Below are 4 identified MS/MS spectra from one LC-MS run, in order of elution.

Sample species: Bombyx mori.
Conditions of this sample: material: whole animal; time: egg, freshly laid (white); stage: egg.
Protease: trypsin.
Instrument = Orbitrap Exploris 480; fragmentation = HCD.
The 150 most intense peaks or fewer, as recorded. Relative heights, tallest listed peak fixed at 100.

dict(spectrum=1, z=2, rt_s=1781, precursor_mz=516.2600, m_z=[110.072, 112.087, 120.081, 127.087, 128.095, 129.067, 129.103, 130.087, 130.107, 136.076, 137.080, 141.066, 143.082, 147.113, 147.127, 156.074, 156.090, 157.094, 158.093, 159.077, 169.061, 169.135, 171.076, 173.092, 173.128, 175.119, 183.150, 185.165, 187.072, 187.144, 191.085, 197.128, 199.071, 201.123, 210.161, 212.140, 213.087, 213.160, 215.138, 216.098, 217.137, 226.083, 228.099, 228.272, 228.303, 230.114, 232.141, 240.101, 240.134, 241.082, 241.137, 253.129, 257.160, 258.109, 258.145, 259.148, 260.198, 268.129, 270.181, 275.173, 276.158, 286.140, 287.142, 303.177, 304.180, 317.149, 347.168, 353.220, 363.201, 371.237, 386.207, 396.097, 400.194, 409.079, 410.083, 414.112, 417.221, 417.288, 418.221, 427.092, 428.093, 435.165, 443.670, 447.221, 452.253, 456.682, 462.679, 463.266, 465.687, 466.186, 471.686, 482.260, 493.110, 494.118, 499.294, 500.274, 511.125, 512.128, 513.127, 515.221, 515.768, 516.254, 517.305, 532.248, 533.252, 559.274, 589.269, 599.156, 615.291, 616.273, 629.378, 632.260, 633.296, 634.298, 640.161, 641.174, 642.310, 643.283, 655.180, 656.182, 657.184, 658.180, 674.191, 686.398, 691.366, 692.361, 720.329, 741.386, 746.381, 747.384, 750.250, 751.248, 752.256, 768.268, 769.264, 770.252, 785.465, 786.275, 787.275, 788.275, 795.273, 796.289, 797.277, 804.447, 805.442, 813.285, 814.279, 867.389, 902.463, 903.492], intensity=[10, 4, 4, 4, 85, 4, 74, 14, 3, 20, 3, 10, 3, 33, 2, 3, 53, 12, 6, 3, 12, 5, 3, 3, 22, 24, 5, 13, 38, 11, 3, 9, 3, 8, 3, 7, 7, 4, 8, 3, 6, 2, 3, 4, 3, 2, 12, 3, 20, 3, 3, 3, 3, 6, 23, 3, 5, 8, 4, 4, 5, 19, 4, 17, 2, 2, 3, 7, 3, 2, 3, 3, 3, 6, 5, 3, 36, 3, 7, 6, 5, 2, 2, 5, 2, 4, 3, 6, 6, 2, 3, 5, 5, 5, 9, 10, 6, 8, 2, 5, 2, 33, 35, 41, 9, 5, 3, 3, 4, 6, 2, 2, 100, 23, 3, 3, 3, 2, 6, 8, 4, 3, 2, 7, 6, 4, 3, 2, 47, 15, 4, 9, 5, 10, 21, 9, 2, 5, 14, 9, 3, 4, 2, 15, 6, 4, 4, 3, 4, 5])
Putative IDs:
  EGVITN[Deamidated]NQR - 98%
Modifications: deamidation on N6 | Explained intensity: 33%
Fragment assignments: y1 (175.119), y2 (303.177), y3 (417.221), y4 (532.248), y5 (633.296), y5²⁺ (317.149), y6 (746.381), y8 (902.463), b2 (187.072), b3 (286.140), b5 (500.274), y1-NH3 (158.093), y3-NH3 (400.194), y5-NH3 (616.273), b2-H2O (169.061), b3-H2O (268.129), b5-H2O (482.260), a2 (159.077), a3 (258.145), internal-GVI (270.181), imm R-NH3 (112.087), a3 isotope (259.148), b3 isotope (287.142), y2 isotope (304.180), y3 isotope (418.221), y4 isotope (533.252), y5 isotope (634.298), y6 isotope (747.384)

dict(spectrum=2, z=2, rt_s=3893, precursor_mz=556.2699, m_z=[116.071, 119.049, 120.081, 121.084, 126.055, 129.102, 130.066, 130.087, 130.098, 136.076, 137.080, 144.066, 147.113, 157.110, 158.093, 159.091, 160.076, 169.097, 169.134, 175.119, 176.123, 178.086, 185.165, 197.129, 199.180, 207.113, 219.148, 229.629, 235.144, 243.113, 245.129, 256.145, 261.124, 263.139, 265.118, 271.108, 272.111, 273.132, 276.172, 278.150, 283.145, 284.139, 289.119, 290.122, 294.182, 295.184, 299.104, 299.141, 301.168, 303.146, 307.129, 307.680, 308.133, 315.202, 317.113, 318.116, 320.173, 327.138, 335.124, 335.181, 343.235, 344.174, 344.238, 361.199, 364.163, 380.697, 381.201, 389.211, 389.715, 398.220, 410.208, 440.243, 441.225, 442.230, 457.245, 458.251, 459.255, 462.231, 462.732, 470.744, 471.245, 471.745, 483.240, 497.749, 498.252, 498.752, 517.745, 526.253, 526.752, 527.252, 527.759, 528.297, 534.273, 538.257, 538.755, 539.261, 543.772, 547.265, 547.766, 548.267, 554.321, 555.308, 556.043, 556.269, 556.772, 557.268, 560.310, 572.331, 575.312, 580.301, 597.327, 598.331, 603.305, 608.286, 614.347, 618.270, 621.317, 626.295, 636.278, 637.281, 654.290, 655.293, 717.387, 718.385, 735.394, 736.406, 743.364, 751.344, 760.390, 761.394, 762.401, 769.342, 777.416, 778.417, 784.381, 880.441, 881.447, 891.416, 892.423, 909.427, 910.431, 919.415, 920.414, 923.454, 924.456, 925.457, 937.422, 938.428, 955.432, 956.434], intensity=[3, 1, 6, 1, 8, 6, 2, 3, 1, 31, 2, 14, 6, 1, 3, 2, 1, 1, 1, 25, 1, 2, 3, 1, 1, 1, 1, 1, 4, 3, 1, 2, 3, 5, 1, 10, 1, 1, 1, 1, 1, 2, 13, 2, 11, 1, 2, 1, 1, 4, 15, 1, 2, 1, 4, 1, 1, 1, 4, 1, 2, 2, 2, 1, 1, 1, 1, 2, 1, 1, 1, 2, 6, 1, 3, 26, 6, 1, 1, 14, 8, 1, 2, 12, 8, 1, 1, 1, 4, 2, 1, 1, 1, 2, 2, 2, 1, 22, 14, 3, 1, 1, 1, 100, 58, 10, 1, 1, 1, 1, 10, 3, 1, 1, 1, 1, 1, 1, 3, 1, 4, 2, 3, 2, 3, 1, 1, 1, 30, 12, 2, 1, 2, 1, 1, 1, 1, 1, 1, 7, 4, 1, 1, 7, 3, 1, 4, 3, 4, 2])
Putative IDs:
  [Acetyl]-EYYRPWR - 90%
Modifications: acetylation on the N-terminus | Explained intensity: 72%
Fragment assignments: y1 (175.119), y2 (361.199), y3 (458.251), y4 (614.347), y4²⁺ (307.680), y5 (777.416), y5²⁺ (389.211), y6²⁺ (470.744), b2 (335.124), b4 (654.290), b5 (751.344), b6 (937.422), y1-H2O (157.110), y1-NH3 (158.093), y2-NH3 (344.174), y3-H2O (440.243), y3-NH3 (441.225), y4-NH3 (597.327), y5-NH3 (760.390), y5-NH3²⁺ (380.697), y6-NH3 (923.454), y6-NH3²⁺ (462.231), b2-H2O (317.113), b4-H2O (636.278), b6-H2O (919.415), a1 (144.066), a2 (307.129), a4 (626.295), a6 (909.427), parent-H2O²⁺ (547.265), parent²⁺ (556.269), internal-PW-CO (256.145), internal-PW (284.139), internal-YR (320.173), internal-YRPW (603.305), imm Y (136.076), imm W (159.091), imm Y isotope (137.080), y1 isotope (176.123), a2 isotope (308.133), b2-H2O isotope (318.116), y5²⁺ isotope (389.715), y3-NH3 isotope (442.230), y3 isotope (459.255), y6-NH3²⁺ isotope (462.732), y6²⁺ isotope (471.245), y6²⁺ 2nd isotope (471.745), parent-H2O²⁺ isotope (547.766), parent-H2O²⁺ 2nd isotope (548.267), parent²⁺ isotope (556.772), parent²⁺ 2nd isotope (557.268), y4-NH3 isotope (598.331), b4-H2O isotope (637.281), b4 isotope (655.293), y5-NH3 isotope (761.394), y5-NH3 2nd isotope (762.401), y5 isotope (778.417), a6 isotope (910.431), b6-H2O isotope (920.414), y6-NH3 isotope (924.456), y6-NH3 2nd isotope (925.457), b6 isotope (938.428)

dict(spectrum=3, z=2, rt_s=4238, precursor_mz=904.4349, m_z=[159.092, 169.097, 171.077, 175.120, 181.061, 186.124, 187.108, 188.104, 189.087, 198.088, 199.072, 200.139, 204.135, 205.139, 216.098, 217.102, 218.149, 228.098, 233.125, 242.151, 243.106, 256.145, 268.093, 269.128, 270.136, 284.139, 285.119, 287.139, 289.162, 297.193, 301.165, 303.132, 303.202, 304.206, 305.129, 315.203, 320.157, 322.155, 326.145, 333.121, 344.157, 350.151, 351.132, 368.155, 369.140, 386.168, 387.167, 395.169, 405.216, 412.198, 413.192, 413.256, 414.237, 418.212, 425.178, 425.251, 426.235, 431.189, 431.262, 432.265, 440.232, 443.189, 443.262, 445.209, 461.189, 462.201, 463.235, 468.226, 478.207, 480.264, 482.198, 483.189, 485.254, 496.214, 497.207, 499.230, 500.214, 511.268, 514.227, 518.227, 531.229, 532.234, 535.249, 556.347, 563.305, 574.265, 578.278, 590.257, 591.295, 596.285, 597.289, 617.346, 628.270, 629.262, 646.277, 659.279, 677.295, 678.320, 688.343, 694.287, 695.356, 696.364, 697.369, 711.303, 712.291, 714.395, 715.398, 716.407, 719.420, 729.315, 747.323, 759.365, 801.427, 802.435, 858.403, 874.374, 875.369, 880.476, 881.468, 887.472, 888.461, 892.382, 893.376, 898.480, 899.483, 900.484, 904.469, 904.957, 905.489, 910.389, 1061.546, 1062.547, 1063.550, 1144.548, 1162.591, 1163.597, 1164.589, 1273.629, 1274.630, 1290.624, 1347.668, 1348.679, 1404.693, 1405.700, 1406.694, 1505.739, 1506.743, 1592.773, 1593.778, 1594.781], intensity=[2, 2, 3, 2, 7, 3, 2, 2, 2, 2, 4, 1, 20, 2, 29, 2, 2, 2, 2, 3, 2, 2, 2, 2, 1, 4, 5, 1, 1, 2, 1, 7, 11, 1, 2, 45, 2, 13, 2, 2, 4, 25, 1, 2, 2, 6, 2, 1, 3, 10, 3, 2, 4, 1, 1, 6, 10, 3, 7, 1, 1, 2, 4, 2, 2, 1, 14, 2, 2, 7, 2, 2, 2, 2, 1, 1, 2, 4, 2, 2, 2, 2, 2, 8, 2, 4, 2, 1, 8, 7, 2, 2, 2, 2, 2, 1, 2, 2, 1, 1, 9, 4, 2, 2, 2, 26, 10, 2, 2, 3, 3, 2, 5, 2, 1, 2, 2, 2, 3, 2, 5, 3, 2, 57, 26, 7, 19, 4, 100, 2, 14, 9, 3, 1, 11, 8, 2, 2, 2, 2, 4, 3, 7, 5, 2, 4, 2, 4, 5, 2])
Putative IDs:
  SQSTGGQTYPSPWQVGK - 99%
Modifications: none | Explained intensity: 51% | Termini: one end was not made by the enzyme
Fragment assignments: y2 (204.135), y3 (303.202), y4 (431.262), y5 (617.346), y6 (714.395), y7 (801.427), y8 (898.480), y9 (1061.546), y10 (1162.591), y12 (1347.668), y13 (1404.693), y14 (1505.739), y15 (1592.773), b2 (216.098), b3 (303.132), b6 (518.227), b7 (646.277), b8 (747.323), b9 (910.389), y2-H2O (186.124), y2-NH3 (187.108), y4-NH3 (414.237), y8-H2O (880.476), y11-NH3 (1273.629), b2-H2O (198.088), b2-NH3 (199.072), b3-H2O (285.119), b4-H2O (386.168), b5-H2O (443.189), b6-H2O (500.214), b7-H2O (628.270), b8-H2O (729.315), b9-H2O (892.382), a2 (188.104), internal-ST-H2O (171.077), internal-ST (189.087), internal-PW-CO (256.145), internal-PW (284.139), internal-TGGQ (344.157), internal-PWQ (412.198), internal-YPSP (445.209), internal-PSPW (468.226), internal-SPWQ (499.230), internal-PWQV (511.268), internal-PSPWQ (596.285), internal-PSPWQV (695.356), imm W (159.092), y2 isotope (205.139), b2 isotope (217.102), y3 isotope (304.206), y4 isotope (432.265), internal-PSPWQ isotope (597.289), internal-PSPWQV isotope (696.364), internal-PSPWQV 2nd isotope (697.369), y6 isotope (715.398), y6 2nd isotope (716.407), y7 isotope (802.435), y8 isotope (899.483), y8 2nd isotope (900.484), y9 isotope (1062.547), y9 2nd isotope (1063.550), y10 isotope (1163.597), y11-NH3 isotope (1274.630), y12 isotope (1348.679), y13 isotope (1405.700), y13 2nd isotope (1406.694), y14 isotope (1506.743), y15 isotope (1593.778), y15 2nd isotope (1594.781)

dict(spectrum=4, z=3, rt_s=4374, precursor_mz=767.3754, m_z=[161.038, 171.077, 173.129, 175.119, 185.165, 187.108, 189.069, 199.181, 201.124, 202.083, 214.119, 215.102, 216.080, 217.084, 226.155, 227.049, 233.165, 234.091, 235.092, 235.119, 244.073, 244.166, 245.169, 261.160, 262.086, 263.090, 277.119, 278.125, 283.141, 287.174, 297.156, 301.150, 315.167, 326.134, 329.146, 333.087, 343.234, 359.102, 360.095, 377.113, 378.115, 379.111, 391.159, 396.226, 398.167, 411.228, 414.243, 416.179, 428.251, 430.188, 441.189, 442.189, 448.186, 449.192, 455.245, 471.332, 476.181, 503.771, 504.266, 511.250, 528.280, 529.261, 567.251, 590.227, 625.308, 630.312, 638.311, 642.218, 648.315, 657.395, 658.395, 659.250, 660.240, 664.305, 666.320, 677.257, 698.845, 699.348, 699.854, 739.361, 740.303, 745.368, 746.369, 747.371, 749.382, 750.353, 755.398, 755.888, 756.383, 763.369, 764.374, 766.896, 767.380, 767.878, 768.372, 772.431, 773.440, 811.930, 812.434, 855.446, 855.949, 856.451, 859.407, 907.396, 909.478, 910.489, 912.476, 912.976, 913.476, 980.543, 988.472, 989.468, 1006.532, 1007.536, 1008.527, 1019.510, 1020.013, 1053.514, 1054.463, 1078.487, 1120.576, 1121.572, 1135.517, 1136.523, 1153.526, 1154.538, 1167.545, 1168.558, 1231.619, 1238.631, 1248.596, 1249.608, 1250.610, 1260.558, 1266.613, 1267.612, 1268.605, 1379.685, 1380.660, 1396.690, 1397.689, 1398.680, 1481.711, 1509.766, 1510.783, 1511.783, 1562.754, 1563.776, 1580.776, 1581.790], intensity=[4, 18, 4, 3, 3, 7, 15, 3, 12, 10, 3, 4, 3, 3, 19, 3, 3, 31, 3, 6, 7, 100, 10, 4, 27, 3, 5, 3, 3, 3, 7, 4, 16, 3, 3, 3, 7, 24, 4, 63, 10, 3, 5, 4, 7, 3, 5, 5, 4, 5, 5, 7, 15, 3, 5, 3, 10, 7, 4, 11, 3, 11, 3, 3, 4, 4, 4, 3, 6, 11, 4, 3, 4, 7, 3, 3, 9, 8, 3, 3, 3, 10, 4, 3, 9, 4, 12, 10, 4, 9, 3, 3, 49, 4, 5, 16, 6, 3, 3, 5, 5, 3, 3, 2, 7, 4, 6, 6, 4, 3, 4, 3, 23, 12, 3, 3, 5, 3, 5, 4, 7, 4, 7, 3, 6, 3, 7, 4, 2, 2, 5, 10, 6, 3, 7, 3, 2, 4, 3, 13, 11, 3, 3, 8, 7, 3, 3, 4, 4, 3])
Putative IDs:
  C[Carbamidomethyl]TDVNSIIFENPHN[Deamidated]GEKVPK via the M+1 peak - 90%
Modifications: carbamidomethylation on C1 and deamidation on N14 | Explained intensity: 65% | Species: Bombyx mori
Fragment assignments: y2 (244.166), y3 (343.234), y4 (471.332), y6 (657.395), y7 (772.431), y8 (909.478), y8²⁺ (455.245), y9 (1006.532), y9²⁺ (503.771), y10 (1120.576), y11 (1249.608), y11²⁺ (625.308), y12 (1396.690), y12²⁺ (698.845), y13 (1509.766), y13²⁺ (755.398), y14²⁺ (811.930), y15²⁺ (855.446), y16²⁺ (912.476), y18²⁺ (1019.510), b2 (262.086), b3 (377.113), b4 (476.181), b5 (590.227), b6 (677.257), y2-H2O (226.155), y11-H2O (1231.619), b2-H2O (244.073), b3-H2O (359.102), b6-H2O (659.250), b6-NH3 (660.240), a2 (234.091), a4 (448.186), internal-SI-CO (173.129), internal-DV-CO (187.108), internal-SI (201.124), internal-NS (202.083), internal-VN (214.119), internal-DV (215.102), internal-TD (217.084), internal-IF-CO (233.165), internal-PH (235.119), internal-IF (261.160), internal-FE (277.119), internal-VNS-H2O (283.141), internal-NSI-H2O (297.156), internal-VNS (301.150), internal-NSI (315.167), internal-DVN (329.146), internal-FEN (391.159), internal-DVNS (416.179), internal-NSII (428.251), internal-PHN[Deamidated]GEK (664.305), a2 isotope (235.092), y2 isotope (245.169), b2 isotope (263.090), b3 isotope (378.115), a4 isotope (449.192), y6 isotope (658.395), y12²⁺ isotope (699.348), y12²⁺ 2nd isotope (699.854), y7 isotope (773.440), y14²⁺ isotope (812.434), y15²⁺ isotope (855.949), y15²⁺ 2nd isotope (856.451), y8 isotope (910.489), y16²⁺ isotope (912.976), y16²⁺ 2nd isotope (913.476), y9 isotope (1007.536), y18²⁺ isotope (1020.013), y10 isotope (1121.572), y11 isotope (1250.610), y12 isotope (1397.689), y13 isotope (1510.783), y13 2nd isotope (1511.783)